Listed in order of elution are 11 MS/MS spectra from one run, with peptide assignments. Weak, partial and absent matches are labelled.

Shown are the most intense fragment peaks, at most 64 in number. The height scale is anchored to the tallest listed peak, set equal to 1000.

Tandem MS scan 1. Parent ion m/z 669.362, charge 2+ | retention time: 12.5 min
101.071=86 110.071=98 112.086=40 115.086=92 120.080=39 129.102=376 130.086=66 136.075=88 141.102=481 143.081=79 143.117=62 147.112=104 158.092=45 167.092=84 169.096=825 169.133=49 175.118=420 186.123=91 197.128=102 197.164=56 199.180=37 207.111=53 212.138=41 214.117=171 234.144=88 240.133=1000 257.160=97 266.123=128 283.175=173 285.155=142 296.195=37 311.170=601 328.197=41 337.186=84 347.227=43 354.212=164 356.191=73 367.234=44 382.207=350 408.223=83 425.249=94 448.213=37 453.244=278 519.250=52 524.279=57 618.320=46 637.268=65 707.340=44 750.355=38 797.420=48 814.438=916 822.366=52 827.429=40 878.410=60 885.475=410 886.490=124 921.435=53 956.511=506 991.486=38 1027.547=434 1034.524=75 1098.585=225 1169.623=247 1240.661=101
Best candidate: AH[Carbamidomethyl]GGEQIQIISK, 30% or [Carbamidomethyl]-AHGGEQIQIISK, 5%
Too few site-determining ions to place the modification firmly.
Marked peaks, taking the likeliest candidate:
- y1, 147.11
- y2, 234.14
- y3, 347.23
- b2, 266.12
- b6, 637.27
- b7, 750.36
- b8, 878.41
- b9, 991.49
- y1-H2O, 129.10
- y1-NH3, 130.09
- imm Q, 101.07
- imm H, 110.07

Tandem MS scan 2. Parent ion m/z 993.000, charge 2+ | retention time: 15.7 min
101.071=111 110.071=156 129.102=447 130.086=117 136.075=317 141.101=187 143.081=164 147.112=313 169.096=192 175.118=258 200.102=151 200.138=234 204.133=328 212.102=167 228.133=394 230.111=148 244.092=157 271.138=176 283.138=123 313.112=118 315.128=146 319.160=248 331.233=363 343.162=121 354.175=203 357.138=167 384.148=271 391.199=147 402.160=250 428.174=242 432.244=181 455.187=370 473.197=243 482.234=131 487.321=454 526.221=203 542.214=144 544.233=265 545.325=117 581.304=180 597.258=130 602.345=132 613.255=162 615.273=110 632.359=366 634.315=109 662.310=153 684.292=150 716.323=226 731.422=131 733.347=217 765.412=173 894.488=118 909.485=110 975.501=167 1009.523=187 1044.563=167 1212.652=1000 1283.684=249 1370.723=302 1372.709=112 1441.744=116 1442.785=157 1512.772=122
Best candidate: AASDGAAASAPAGQQVSLLDGK, 90%
Marked peaks:
- y1, 147.11
- y2, 204.13
- y3, 319.16
- y4, 432.24
- y5, 545.33
- y6, 632.36
- y7, 731.42
- y10, 1044.56
- y12, 1212.65
- y13, 1283.68
- y14, 1370.72
- y15, 1441.74
- b2, 143.08
- b3, 230.11
- b5, 402.16
- b6, 473.20
- b7, 544.23
- b8, 615.27
- y1-H2O, 129.10
- y1-NH3, 130.09
- b3-H2O, 212.10
- b5-H2O, 384.15
- b6-H2O, 455.19
- b7-H2O, 526.22
- b8-H2O, 597.26
- b9-H2O, 684.29
- int. AP-CO, 141.10
- int. AP, 169.10
- int. GAA, 200.10
- int. QV-CO, 200.14
- int. QV, 228.13
- int. DGA, 244.09
- int. GAAA, 271.14
- int. DGAA, 315.13
- int. PAGQ, 354.18
- int. PAGQQ, 482.23
- int. PAGQQV, 581.30
- imm Q, 101.07

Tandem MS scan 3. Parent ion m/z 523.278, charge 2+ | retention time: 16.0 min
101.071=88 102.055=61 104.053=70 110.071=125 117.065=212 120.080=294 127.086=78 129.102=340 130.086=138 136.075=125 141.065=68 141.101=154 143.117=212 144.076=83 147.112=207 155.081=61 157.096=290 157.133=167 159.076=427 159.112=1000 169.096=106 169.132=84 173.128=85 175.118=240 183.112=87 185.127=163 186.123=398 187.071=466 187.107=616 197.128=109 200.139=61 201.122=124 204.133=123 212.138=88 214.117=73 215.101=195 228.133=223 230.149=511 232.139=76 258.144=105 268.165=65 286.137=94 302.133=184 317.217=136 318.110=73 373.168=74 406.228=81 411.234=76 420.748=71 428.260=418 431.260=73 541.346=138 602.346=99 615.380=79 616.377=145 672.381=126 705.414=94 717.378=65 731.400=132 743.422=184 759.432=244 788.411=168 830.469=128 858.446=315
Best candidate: SVDAMIPVGR at M+1, 90%
Marked peaks:
- y1, 175.12
- y2, 232.14
- y4, 428.26
- y5, 541.35
- y6, 672.38
- y7, 743.42
- y8, 858.45
- b2, 187.11
- b3, 302.13
- b4, 373.17
- y4-NH3, 411.23
- b2-H2O, 169.10
- a2, 159.11
- int. VDA, 286.14
- int. DAM, 318.11
- imm M, 104.05

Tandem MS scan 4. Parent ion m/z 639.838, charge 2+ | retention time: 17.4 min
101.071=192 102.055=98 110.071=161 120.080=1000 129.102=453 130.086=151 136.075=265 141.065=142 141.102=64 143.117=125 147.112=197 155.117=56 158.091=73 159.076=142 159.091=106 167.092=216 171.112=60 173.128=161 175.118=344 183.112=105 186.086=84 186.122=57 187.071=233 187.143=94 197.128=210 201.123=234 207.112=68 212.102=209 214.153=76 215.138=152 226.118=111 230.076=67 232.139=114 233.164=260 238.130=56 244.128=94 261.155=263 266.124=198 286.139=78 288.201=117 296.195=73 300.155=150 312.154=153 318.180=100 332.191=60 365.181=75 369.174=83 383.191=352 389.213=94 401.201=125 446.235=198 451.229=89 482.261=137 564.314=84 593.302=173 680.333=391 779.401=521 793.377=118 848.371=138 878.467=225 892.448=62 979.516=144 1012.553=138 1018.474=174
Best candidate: ADLTVVSFGGANK, 99%
Marked peaks:
- y1, 147.11
- y2, 261.16
- y3, 332.19
- y4, 389.21
- y5, 446.24
- y6, 593.30
- y7, 680.33
- y8, 779.40
- y9, 878.47
- y10, 979.52
- b2, 187.07
- b3, 300.16
- b4, 401.20
- y1-H2O, 129.10
- y1-NH3, 130.09
- y2-NH3, 244.13
- b4-H2O, 383.19
- b5-H2O, 482.26
- a2, 159.08
- int. AN-CO, 158.09
- int. TV-CO, 173.13
- int. TV-H2O, 183.11
- int. AN, 186.09
- int. LT-CO, 187.14
- int. LT-H2O, 197.13
- int. TV, 201.12
- int. LT, 215.14
- imm F, 120.08

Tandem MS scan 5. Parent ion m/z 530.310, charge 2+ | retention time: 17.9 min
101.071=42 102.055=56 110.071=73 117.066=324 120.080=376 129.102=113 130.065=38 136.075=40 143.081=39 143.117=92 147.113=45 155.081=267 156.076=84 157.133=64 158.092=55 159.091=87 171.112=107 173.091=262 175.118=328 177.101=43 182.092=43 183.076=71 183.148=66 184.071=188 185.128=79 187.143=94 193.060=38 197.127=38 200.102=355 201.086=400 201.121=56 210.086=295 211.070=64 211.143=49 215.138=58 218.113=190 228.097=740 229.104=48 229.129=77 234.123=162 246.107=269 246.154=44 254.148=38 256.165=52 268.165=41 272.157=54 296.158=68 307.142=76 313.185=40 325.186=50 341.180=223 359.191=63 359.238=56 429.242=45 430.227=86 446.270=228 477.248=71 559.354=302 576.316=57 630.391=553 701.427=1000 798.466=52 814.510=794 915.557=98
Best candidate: [Carbamidomethyl]-STLAALSLAR, 85%
Marked peaks:
- y1, 175.12
- y2, 246.15
- y3, 359.24
- y4, 446.27
- y5, 559.35
- y6, 630.39
- y7, 701.43
- y8, 814.51
- y9, 915.56
- b2, 246.11
- b3, 359.19
- b4, 430.23
- y1-NH3, 158.09
- y2-NH3, 229.13
- y4-NH3, 429.24
- b2-H2O, 228.10
- b3-H2O, 341.18
- a1, 117.07
- a2, 218.11
- int. AA, 143.08
- int. LA-CO, 157.13
- int. LA, 185.13
- int. TL-CO, 187.14
- int. TL-H2O, 197.13
- int. LS, 201.12
- int. TL, 215.14
- int. ALS-H2O, 254.15
- int. LAA, 256.17
- int. ALS, 272.16

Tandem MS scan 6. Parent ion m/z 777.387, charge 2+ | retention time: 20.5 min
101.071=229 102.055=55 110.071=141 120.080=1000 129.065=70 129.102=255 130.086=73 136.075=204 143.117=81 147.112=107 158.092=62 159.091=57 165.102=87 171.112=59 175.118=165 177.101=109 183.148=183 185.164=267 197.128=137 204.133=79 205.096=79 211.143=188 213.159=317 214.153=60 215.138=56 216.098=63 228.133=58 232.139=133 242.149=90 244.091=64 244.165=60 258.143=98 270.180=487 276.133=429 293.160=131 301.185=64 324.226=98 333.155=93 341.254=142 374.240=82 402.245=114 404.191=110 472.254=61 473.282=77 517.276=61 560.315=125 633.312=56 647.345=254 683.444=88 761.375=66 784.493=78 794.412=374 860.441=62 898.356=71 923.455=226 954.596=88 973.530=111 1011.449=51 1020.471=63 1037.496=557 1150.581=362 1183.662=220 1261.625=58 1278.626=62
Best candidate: AGFQLNEFSSAGLGR, 99%
Marked peaks:
- y1, 175.12
- y2, 232.14
- y4, 402.25
- y5, 473.28
- y6, 560.32
- y7, 647.35
- y8, 794.41
- y9, 923.46
- y10, 1037.50
- y11, 1150.58
- b2, 129.07
- b3, 276.13
- b4, 404.19
- b5, 517.28
- y1-NH3, 158.09
- y10-NH3, 1020.47
- a2, 101.07
- int. GL-CO, 143.12
- int. GL, 171.11
- int. GF-CO, 177.10
- int. GF, 205.10
- int. QL-CO, 214.15
- int. SAG, 216.10
- int. LN, 228.13
- int. QL, 242.15
- int. NE, 244.09
- int. GFQ, 333.16
- imm E, 102.06
- imm F, 120.08

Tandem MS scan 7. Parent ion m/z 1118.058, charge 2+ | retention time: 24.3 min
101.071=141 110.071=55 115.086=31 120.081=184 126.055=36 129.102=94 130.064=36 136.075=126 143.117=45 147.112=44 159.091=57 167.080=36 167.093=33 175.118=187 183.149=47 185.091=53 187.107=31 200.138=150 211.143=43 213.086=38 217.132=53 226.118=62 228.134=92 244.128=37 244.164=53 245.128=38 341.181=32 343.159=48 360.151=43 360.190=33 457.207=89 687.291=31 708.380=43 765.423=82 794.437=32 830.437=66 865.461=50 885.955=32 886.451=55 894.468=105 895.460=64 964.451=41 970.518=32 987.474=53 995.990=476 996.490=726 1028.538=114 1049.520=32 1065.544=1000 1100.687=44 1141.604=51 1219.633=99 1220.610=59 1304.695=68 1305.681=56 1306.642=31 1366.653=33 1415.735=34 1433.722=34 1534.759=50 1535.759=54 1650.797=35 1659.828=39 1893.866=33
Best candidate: KDPPFDTEYIYATYILER at M+1, 99%
Marked peaks:
- y1, 175.12
- y6, 794.44
- y8, 1028.54
- y10, 1304.70
- y11, 1433.72
- y16^2+, 995.99
- b2, 244.13
- b3, 341.18
- y16-NH3^2+, 987.47
- b2-H2O, 226.12
- int. PFD, 360.15
- int. DPPF, 457.21
- int. PPFDTE, 687.29
- imm F, 120.08
- imm Y, 136.08
- y16^2+ iso1, 996.49

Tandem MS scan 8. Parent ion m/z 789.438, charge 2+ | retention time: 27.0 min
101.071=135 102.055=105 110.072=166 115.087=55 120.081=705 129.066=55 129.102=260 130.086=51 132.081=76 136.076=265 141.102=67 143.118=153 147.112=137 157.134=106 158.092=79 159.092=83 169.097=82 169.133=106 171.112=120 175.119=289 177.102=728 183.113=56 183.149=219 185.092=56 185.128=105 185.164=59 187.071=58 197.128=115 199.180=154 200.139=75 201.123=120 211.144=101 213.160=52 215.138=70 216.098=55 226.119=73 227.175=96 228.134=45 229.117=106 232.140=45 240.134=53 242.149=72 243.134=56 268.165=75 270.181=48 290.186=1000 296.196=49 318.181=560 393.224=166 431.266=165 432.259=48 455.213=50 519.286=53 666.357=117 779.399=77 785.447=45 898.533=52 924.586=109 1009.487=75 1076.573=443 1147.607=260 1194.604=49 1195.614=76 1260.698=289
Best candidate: [Carbamidomethyl]-FLIAPSILSADFAR, 35%
Marked peaks:
- y1, 175.12
- y3, 393.22
- y7, 779.40
- y10, 1076.57
- y11, 1147.61
- y12, 1260.70
- b2, 318.18
- b3, 431.27
- y1-NH3, 158.09
- a1, 177.10
- a2, 290.19
- int. AP-CO, 141.10
- int. IA-CO, 157.13
- int. AP, 169.10
- int. SI-H2O, 183.11
- int. PS, 185.09
- int. IA, 185.13
- int. AD, 187.07
- int. LI-CO, 199.18
- int. SI, 201.12
- int. LI, 227.18
- imm F, 120.08

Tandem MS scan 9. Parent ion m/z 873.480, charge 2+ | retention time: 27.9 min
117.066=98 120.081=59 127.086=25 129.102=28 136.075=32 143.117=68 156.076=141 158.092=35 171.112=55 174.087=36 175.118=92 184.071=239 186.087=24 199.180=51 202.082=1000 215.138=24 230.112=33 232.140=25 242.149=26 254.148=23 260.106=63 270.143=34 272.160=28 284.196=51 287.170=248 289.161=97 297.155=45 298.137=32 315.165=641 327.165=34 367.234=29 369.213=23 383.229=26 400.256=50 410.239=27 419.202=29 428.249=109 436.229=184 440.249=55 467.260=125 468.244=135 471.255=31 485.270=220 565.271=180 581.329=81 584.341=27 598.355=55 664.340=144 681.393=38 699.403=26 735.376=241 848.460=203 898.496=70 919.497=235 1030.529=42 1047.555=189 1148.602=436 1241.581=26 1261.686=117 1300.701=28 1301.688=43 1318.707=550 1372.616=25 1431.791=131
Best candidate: [Carbamidomethyl]-SGLIGLTQALAVEFGGR, 50%
Marked peaks:
- y1, 175.12
- y2, 232.14
- y3, 289.16
- y4, 436.23
- y5, 565.27
- y6, 664.34
- y7, 735.38
- y8, 848.46
- y9, 919.50
- y10, 1047.56
- y11, 1148.60
- y12, 1261.69
- y13, 1318.71
- y14, 1431.79
- b2, 202.08
- b3, 315.17
- b4, 428.25
- b5, 485.27
- b6, 598.36
- b7, 699.40
- b9, 898.50
- y1-NH3, 158.09
- y4-NH3, 419.20
- y10-NH3, 1030.53
- y13-H2O, 1300.70
- y13-NH3, 1301.69
- b2-H2O, 184.07
- b3-H2O, 297.16
- b4-H2O, 410.24
- b5-H2O, 467.26
- b7-H2O, 681.39
- a1, 117.07
- a2, 174.09
- a3, 287.17
- a4, 400.26
- int. GL-CO, 143.12
- int. GL, 171.11
- int. LT, 215.14
- int. TQ, 230.11
- int. GLT-H2O, 254.15
- int. GLT, 272.16
- int. GLI, 284.20
- imm F, 120.08

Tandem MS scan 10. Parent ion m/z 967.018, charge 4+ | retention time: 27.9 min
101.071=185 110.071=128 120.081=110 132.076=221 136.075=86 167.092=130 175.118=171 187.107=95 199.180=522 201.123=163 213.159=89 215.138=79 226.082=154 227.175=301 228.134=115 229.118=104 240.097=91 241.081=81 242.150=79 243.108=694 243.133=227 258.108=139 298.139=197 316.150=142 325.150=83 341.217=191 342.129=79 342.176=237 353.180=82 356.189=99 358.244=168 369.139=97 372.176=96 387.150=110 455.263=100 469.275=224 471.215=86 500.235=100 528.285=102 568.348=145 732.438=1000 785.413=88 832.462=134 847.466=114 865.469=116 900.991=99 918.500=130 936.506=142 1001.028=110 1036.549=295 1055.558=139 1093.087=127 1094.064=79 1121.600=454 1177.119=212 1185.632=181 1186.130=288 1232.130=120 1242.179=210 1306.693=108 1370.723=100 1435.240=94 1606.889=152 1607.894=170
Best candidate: LINQVESVLEEQLQGLAEAH[Carbamidomethyl]PELLVHADPLFVTR, 65% or LINQVESVLEEQLQGLAEAHPE[Carbamidomethyl]LLVHADPLFVTR, 5%
Too few site-determining ions to place the modification firmly.
Marked peaks, taking the likeliest candidate:
- y1, 175.12
- y6, 732.44
- y7, 847.47
- y8, 918.50
- y9, 1055.56
- y9^2+, 528.29
- y14, 1606.89
- y15^2+, 900.99
- y16^2+, 936.51
- y17^2+, 1001.03
- y18^2+, 1036.55
- y19^2+, 1093.09
- y20^2+, 1121.60
- y21^2+, 1185.63
- y22^2+, 1242.18
- y24^2+, 1370.72
- y25^2+, 1435.24
- b2, 227.18
- b3, 341.22
- b4, 469.28
- b5, 568.35
- y21-NH3^2+, 1177.12
- b8-H2O, 865.47
- a2, 199.18
- int. SV, 187.11
- int. VT, 201.12
- int. VL, 213.16
- int. LE-CO, 215.14
- int. IN, 228.13
- int. VE, 229.12
- int. EQ-H2O, 240.10
- int. QL, 242.15
- int. NQ, 243.11
- int. LE, 243.13
- int. EQ, 258.11
- int. VES-H2O, 298.14
- int. VES, 316.15
- int. NQV, 342.18
- int. INQ, 356.19
- int. EEQ-H2O, 369.14
- int. LEE, 372.18
- int. EEQ, 387.15
- int. INQV, 455.26
- int. NQVE, 471.22
- int. LEEQ, 500.24
- imm Q, 101.07
- imm H, 110.07
- imm F, 120.08
- y21^2+ iso1, 1186.13
- y14 iso1, 1607.89

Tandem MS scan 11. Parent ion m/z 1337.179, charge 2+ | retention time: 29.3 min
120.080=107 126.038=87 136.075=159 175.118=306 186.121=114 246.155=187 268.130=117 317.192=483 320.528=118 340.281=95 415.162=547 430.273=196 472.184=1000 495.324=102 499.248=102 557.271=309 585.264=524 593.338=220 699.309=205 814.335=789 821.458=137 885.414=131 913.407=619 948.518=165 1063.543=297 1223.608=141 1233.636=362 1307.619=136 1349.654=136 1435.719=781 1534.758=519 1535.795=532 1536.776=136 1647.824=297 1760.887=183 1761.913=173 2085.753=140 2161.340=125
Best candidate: LN[Ammonia-loss]GM[Oxidation]GLNDVLIVSDAVDQNLYLAAR, 60% or LNGM[Oxidation]GLN[Ammonia-loss]DVLIVSDAVDQNLYLAAR, 5%
Too few site-determining ions to place the modification firmly.
Marked peaks, taking the likeliest candidate:
- y1, 175.12
- y2, 246.16
- y3, 317.19
- y4, 430.27
- y5, 593.34
- y8, 948.52
- y9, 1063.54
- y11, 1233.64
- y13, 1435.72
- y14, 1534.76
- b3, 268.13
- b4, 415.16
- b5, 472.18
- b6, 585.26
- b7, 699.31
- b8, 814.34
- b9, 913.41
- y23-NH3^2+, 1223.61
- a6, 557.27
- a9, 885.41
- imm Y, 136.08

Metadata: Digestion enzyme: trypsin. MS instrument: Q Exactive HF | fragmentation: HCD.